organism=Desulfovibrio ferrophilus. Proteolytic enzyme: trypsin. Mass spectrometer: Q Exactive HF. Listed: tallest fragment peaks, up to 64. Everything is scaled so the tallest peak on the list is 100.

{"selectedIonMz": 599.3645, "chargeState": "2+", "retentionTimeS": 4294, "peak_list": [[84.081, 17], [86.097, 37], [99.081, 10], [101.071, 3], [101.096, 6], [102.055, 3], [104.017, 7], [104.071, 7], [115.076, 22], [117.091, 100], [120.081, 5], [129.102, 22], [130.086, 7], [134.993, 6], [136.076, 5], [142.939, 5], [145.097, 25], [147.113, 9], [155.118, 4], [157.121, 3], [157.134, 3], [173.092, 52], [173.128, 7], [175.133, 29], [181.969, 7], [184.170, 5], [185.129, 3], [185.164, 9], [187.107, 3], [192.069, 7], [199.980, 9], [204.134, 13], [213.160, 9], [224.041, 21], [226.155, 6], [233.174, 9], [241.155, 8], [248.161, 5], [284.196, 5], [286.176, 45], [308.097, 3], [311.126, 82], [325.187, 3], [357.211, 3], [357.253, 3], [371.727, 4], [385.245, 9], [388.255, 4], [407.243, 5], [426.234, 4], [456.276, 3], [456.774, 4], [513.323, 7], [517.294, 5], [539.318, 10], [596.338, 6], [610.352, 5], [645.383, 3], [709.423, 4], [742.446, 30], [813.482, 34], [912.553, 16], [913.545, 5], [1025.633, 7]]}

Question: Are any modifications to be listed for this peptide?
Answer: No, nothing to report.

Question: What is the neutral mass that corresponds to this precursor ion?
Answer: With 1.00728 as the proton mass, (m/z − 1.00728) × 2 = 1196.714 Da.

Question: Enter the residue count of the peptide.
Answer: The peptide is 12 residues long.

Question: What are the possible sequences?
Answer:
* TALVAPKEALGK | very high, 99%

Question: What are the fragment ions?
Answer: immonium K-NH3 at 84.081, immonium L/I at 86.097, immonium E at 102.055, y1-H2O at 129.102, y1-NH3 at 130.086, a2 at 145.097, y1 at 147.113, b2 at 173.092, y2-NH3 at 187.107, y2 at 204.134, internal ALV at 284.196, b3 at 286.176, y7++ at 371.727, b4 at 385.245, y4 at 388.255, y8++ at 407.243, internal APKE at 426.234, b5 at 456.276, y9++ at 456.774, y10++ at 513.323, y5 at 517.294, internal PKEAL at 539.318, internal PKEALG at 596.338, y7 at 742.446, y8 at 813.482, y9 at 912.553, y10 at 1025.633

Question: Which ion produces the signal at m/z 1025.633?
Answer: The ion at m/z 1025.633 is y10, corresponding to the last 10 residues (LVAPKEALGK), charge 1+.

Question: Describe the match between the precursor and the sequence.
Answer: Referenced to the computed m/z of 599.3637, the error is +1.3 ppm.

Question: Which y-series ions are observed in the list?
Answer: y1, y2, y4, y5, y7, y8, y9 and y10.

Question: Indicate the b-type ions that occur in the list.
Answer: b2, b3, b4 and b5.